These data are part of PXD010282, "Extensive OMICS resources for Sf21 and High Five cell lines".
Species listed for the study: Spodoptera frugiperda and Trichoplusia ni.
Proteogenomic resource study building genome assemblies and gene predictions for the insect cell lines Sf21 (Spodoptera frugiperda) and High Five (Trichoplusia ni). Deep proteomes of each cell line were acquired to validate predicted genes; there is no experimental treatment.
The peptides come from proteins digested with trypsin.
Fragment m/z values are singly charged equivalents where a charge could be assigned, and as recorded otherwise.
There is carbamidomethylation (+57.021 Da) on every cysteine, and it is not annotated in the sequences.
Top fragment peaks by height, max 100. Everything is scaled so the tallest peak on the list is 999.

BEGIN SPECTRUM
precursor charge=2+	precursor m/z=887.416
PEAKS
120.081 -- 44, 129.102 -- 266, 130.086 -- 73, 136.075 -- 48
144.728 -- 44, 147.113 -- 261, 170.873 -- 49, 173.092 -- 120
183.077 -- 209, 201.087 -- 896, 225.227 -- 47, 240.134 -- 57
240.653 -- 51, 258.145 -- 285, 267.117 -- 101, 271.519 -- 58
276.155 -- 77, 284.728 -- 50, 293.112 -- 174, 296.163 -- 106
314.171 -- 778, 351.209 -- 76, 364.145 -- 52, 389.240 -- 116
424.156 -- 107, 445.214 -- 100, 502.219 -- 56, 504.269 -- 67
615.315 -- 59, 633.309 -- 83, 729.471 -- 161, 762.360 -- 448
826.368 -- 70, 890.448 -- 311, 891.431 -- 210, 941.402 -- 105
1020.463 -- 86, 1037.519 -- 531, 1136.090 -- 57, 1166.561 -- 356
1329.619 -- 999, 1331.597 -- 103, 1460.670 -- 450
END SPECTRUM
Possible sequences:
  EALMYEFKEEDIEK (0.99)
Modifications: none
Theoretical neutral mass: 1772.8179 Da
Bonds covered: 12 of 13
Measured neutral mass: 1772.817 Da
Peaks accounted for: immonium F 120.081, y1-H2O 129.102, y1-NH3 130.086, immonium Y 136.075, y1 147.113, a2 173.092, b2-H2O 183.077, b2 201.087, y2-H2O 258.145, y2 276.155, internal-YE 293.112, b3-H2O 296.163, b3 314.171, y3 389.240, internal-MYE 424.156, b4 445.214, internal-KEED 502.219, y4 504.269, y5 633.309, y6 762.360, y7 890.448, y8 1037.519, y9 1166.561, y10 1329.619, y11 1460.670